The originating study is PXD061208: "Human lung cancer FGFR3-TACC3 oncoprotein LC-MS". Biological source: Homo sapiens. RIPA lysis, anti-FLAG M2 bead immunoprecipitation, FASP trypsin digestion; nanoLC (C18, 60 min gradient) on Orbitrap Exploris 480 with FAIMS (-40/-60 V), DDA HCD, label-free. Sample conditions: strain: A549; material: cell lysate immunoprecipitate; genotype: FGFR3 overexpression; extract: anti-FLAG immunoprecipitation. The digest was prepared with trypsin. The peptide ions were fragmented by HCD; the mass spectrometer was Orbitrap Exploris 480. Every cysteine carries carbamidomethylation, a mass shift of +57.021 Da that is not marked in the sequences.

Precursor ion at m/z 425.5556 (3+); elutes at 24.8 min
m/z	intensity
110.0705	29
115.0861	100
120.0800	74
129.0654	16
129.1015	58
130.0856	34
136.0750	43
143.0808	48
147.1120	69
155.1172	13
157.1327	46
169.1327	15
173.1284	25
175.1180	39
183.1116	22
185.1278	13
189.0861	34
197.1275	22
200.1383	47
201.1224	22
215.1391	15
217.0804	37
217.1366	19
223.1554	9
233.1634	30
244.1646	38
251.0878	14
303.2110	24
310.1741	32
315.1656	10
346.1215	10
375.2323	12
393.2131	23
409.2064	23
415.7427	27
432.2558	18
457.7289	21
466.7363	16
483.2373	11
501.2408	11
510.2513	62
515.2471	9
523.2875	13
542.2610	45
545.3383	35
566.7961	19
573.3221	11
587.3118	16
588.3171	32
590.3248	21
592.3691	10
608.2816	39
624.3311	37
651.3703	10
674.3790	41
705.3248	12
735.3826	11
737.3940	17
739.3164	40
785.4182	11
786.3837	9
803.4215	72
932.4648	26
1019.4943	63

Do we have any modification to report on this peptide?
No modification to report.

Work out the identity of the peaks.
y(1)+ +K = 147.1120; y(2)+ +R = 303.2110; y(3)+ +E = 432.2558; y(4)+ +L = 545.3383; y(5)+ +E = 674.3790; y(6)+ +E = 803.4215; y(7)+ +E = 932.4648; y(7)++ = 466.7363; y(8)+ +S = 1019.4943; y(8)++ = 510.2513; y(9)++ +L = 566.7961; b(2)+ +AA = 143.0808; y(1)-H2O+ = 129.1015; y(1)-NH3+ = 130.0856; y(6)-H2O+ = 785.4182; y(6)-H2O++ = 393.2131; y(7)-H2O++ = 457.7289; y(8)-H2O++ = 501.2408; a(2)+ = 115.0861; int SEE = 346.1215

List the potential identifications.
#1 AALSEEELERK	confident

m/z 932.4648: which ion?
The ion observed at m/z 932.4648 is y(7)+. It represents the last 7 residues (EEELERK), charge 1+.

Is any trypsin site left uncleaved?
No cut occurred after R10, so the count is 1.

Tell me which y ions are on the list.
y1, y2, y3, y4, y5, y6, y7, y8 and y9.